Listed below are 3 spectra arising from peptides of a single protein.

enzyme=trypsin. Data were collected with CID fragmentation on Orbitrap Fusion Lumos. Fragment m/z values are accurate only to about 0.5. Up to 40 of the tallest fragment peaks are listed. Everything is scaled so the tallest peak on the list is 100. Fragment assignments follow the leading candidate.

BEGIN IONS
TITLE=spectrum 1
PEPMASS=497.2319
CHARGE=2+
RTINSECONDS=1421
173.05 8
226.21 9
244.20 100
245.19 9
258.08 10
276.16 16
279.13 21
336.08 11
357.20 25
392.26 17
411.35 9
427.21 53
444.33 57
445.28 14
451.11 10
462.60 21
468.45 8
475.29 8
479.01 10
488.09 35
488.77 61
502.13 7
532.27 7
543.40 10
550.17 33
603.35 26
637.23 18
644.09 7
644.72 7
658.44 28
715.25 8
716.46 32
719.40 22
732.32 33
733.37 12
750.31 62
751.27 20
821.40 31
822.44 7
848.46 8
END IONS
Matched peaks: 173.05 b(2), 226.21 y(2)-18, 244.20 y(2), 336.08 b(3), 357.20 y(3), 411.35 y(7)^2+, 444.33 y(4), 445.28 y(4) isotope, 451.11 b(4), 488.09 prec-18^2+, 532.27 b(5)-18, 543.40 y(5), 550.17 b(5), 637.23 b(6), 658.44 y(6), 732.32 b(7)-18, 733.37 b(7)-18 isotope, 750.31 b(7), 751.27 b(7) isotope, 821.40 y(7), 822.44 y(7) isotope
Best match: GDM[+31.9898]DVSLPK
Assignment confidence: fairly high

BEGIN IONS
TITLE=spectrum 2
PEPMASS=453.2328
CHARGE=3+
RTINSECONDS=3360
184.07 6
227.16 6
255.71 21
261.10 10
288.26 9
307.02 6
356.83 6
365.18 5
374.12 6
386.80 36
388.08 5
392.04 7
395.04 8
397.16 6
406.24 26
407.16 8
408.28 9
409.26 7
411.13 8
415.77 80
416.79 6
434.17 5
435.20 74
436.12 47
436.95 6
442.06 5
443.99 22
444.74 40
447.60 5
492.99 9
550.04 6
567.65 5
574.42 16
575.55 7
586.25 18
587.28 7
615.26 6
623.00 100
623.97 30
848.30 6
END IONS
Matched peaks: 255.71 y(4)^2+, 374.12 b(3), 386.80 y(6)^2+, 397.16 y(3), 415.77 y(10)^3+ or b(7)-18^2+, 443.99 y(7)^2+, 492.99 y(8)^2+, 550.04 b(9)^2+, 574.42 y(9)^2+, 586.25 b(5), 587.28 b(5) isotope, 623.00 y(10)^2+, 848.30 b(7)
Best match: IPM[+31.9898]PDFDLHLK
Assignment confidence: fairly high

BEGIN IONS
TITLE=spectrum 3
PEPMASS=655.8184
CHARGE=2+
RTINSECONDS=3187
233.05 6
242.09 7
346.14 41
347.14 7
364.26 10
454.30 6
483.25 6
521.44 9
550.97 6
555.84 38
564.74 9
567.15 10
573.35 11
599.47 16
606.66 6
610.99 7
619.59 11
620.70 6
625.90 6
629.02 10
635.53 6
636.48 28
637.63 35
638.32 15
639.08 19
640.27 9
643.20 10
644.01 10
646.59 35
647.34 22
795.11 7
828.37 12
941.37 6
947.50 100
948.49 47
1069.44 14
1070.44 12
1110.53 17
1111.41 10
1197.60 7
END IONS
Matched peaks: 242.09 y(2)-18, 346.14 b(3)-18, 364.26 b(3), 521.44 y(4), 555.84 y(9)^2+, 599.47 y(10)^2+, 636.48 y(5), 646.59 prec-18^2+, 947.50 y(8), 948.49 y(8) isotope, 1110.53 y(9), 1111.41 y(9) isotope, 1197.60 y(10)
Best match: ISM[+31.9898]PDVDFNLK
Assignment confidence: fairly high

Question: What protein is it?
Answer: Neuroblast differentiation-associated protein AHNAK (AHNAK, Q09666, Homo sapiens).